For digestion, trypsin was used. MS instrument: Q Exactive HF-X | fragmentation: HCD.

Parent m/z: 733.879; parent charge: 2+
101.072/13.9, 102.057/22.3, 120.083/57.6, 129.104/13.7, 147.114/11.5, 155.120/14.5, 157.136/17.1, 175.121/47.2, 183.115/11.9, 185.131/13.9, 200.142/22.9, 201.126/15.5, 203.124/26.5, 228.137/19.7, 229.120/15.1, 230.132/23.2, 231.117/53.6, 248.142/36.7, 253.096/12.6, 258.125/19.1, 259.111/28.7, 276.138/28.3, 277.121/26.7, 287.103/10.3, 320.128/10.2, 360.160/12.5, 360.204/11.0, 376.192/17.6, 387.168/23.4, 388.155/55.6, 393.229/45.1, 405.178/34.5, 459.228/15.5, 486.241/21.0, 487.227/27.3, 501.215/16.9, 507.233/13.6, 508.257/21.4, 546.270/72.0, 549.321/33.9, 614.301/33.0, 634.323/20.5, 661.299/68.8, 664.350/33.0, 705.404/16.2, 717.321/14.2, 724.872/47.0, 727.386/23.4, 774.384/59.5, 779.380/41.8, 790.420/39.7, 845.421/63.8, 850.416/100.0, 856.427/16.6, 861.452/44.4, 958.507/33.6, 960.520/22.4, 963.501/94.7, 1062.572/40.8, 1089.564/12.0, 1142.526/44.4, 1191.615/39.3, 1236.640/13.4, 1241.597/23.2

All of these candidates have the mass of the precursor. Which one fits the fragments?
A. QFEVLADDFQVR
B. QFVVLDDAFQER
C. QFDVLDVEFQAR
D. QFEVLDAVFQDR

Pick A, QFEVLADDFQVR. The matched b and y ions number 10 for A, 3 for B, 3 for C and 8 for D.

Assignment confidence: 0.99
Annotation: a1+ (101.072); imm. E (102.057); imm. F (120.083); int LA-CO (157.136); y1+ (175.121); int LA (185.131); int QV-CO (200.142); int EV-CO (201.126); int QV (228.137); int EV (229.120); a2+ (248.142); b2-H2O+ (258.125); b2-NH3+ (259.111); b2+ (276.138); int FE (277.121); int FEV (376.192); b3-H2O+ (387.168); b3-NH3+ (388.155); b3+ (405.178); b4-H2O+ (486.241); b4-NH3+ (487.227); y4+ (549.321); y5+ (664.350); prec-H2O++ (724.872); y6+ (779.380); y7+ (850.416); y8+ (963.501); y9+ (1062.572); y10+ (1191.615)
Another precursor seems to contribute: DHTFILENGDVLALDGENAR [z=3] - b2+ (253.096); y3+ (360.204); b4+ (501.215); y5+ (546.270); b5+ (614.301); y6+ (661.299); b6+ (727.386); y7+ (774.384); y8+ (845.421); b7+ (856.427); y9+ (958.507); b10+ (1142.526); b11+ (1241.597)